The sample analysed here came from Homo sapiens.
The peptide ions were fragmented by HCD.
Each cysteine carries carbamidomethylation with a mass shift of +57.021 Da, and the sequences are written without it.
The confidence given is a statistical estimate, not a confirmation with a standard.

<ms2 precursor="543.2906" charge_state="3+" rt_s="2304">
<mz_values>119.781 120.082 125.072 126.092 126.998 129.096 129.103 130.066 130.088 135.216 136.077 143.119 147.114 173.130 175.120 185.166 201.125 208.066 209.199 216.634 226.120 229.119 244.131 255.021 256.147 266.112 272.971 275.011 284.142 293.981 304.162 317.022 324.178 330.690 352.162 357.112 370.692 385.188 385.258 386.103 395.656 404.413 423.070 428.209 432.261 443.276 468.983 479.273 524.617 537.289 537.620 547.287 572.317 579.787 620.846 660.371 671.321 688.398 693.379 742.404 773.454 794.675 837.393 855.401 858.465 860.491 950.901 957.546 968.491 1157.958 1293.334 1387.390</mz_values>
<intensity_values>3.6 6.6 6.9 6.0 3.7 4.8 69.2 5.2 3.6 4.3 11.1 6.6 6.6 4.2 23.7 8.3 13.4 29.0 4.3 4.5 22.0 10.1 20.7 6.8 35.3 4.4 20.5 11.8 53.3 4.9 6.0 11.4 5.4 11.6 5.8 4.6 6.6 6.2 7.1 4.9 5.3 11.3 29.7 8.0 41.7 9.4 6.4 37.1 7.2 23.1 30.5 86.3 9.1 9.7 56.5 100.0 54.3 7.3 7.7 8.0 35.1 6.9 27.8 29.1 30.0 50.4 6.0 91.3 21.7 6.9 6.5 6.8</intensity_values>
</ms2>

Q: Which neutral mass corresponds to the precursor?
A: 1626.850 Da, i.e. (m/z − 1.00728) × 3.

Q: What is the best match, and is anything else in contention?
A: GSDKPWPSLLDKER (confident)

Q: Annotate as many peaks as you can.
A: y1 +R 175.120, y2 +E 304.162, y3 +K 432.261, y3++ 216.634, y4 +D 547.287, y5 +L 660.371, y5++ 330.690, y6 +L 773.454, y7 +S 860.491, y8 +P 957.546, y8++ 479.273, y9++ +W 572.317, y10++ +P 620.846, y12++ +DK 742.404, b6 671.321, b8 +PS 855.401, b8++ 428.209, b9 +L 968.491, b8-H2O 837.393, p-H2O+++ 537.289, p-NH3+++ 537.620, internal SL-CO 173.130, internal SL 201.125, internal LD 229.119, internal DK 244.131, internal PW-CO 256.147, internal PW 284.142

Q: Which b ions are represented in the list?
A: b6, b8 and b9.